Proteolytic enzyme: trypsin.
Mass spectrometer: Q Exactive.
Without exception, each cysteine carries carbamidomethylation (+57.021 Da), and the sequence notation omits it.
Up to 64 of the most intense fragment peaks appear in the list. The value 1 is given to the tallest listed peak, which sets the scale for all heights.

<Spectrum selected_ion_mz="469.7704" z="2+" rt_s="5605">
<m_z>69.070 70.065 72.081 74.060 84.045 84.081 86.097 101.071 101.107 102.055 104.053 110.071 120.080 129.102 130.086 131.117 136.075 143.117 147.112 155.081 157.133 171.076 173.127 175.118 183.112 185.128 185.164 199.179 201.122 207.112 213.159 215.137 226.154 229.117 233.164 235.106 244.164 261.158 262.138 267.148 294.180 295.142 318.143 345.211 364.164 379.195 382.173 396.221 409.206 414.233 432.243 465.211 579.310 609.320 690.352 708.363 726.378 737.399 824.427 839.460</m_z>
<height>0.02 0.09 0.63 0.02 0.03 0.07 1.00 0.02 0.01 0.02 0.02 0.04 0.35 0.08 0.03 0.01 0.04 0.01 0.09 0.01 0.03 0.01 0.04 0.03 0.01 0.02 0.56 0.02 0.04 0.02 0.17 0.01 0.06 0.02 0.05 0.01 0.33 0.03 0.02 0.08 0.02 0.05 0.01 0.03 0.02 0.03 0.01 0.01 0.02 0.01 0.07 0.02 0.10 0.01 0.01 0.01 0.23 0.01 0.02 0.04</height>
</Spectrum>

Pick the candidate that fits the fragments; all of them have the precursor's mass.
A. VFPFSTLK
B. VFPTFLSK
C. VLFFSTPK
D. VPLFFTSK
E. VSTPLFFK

Candidate C, VLFFSTPK. Count of matched b and y ions: 2 for A, 2 for B, 8 for C, 2 for D and 3 for E.

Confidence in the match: high, 99%
Peaks accounted for: 70.065 [P immonium], 72.081 [V immonium], 74.060 [T immonium], 84.081 [K-17 immonium], 86.097 [L/I immonium], 101.107 [K immonium], 120.080 [F immonium], 129.102 [y1-18], 130.086 [y1-17], 147.112 [y1], 185.164 [a2], 207.112 [int. FS-28], 213.159 [b2], 226.154 [y2-18], 233.164 [int. LF-28], 235.106 [int. FS], 244.164 [y2], 261.158 [int. LF], 267.148 [int. FF-28], 295.142 [int. FF], 345.211 [y3], 364.164 [int. FFS-18], 382.173 [int. FFS], 414.233 [y4-18], 432.243 [y4], 579.310 [y5], 708.363 [y6-18], 726.378 [y6], 839.460 [y7]